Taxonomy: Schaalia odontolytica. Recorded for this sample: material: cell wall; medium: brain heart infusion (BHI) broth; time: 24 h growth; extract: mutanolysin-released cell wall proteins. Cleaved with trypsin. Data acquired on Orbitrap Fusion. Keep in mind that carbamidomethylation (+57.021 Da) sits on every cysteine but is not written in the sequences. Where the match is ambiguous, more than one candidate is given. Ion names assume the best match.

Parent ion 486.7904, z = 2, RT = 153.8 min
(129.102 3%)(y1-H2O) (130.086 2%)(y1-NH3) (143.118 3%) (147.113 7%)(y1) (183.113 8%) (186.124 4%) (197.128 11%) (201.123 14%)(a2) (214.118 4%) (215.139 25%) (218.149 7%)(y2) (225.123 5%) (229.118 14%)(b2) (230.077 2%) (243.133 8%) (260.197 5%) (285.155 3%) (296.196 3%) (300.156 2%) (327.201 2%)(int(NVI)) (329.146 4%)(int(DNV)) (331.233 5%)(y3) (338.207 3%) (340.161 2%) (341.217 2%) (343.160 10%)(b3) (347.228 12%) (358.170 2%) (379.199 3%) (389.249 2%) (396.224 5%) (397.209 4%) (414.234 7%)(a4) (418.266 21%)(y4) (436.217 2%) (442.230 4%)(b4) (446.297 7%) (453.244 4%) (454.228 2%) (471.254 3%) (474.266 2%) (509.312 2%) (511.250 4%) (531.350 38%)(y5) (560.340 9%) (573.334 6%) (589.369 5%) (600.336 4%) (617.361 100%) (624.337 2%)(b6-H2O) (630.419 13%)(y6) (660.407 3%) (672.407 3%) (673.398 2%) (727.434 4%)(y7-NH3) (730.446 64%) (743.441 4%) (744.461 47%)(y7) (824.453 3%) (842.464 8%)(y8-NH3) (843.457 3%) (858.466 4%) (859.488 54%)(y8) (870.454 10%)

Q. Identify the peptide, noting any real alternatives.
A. LDNVISLAK
Assignment confidence: firm

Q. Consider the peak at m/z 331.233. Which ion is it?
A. The annotation at m/z 331.233 is y3, which stands for the last 3 residues (LAK), charge 1+.

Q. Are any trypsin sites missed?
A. Zero missed sites.

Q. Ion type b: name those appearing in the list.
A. b2, b3 and b4.

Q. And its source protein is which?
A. Glycine--tRNA ligase (glyQS, A0A0V8RSJ9), residues 8 to 16.